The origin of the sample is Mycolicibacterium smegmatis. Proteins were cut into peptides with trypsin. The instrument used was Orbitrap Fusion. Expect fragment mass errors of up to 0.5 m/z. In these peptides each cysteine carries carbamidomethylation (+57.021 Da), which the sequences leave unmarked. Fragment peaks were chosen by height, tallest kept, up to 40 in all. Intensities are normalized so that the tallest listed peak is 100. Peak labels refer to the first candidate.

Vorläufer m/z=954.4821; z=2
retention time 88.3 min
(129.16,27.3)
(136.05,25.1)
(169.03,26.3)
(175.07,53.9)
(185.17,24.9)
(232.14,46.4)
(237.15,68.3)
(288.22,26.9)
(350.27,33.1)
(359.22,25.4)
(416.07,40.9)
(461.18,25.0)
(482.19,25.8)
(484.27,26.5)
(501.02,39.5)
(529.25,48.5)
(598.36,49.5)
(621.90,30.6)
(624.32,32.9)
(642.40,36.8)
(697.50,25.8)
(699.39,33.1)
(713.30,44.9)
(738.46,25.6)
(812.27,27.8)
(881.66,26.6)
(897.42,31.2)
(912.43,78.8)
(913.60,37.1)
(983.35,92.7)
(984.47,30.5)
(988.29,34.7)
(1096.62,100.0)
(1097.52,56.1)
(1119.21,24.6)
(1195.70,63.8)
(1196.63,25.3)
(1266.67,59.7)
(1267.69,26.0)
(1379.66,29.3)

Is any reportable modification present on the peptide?
No.

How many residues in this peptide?
A total of 19 residues.

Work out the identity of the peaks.
175.07 [y1], 232.14 [y2], 288.22 [b3], 416.07 [b4], 484.27 [y4], 529.25 [b5], 598.36 [y5], 624.32 [b6-H2O], 642.40 [b6], 697.50 [y6], 713.30 [b7], 812.27 [b8], 912.43 [y9], 913.60 [y9 13C], 983.35 [y10], 984.47 [y10 13C], 1096.62 [y11], 1097.52 [y11 13C], 1195.70 [y12], 1196.63 [y12 13C], 1266.67 [y13], 1267.69 [y13 13C], 1379.66 [y14]

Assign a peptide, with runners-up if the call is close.
DGDQILAVIAGSAVNHDGR
Assignment confidence: secure

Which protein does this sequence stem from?
Polyketide synthase PKS13 (pks13, I7FMV0), residues 374 to 392; the same sequence is also encoded elsewhere (other genes: 1).

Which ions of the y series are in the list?
y1, y2, y4, y5, y6, y9, y10, y11, y12, y13 and y14.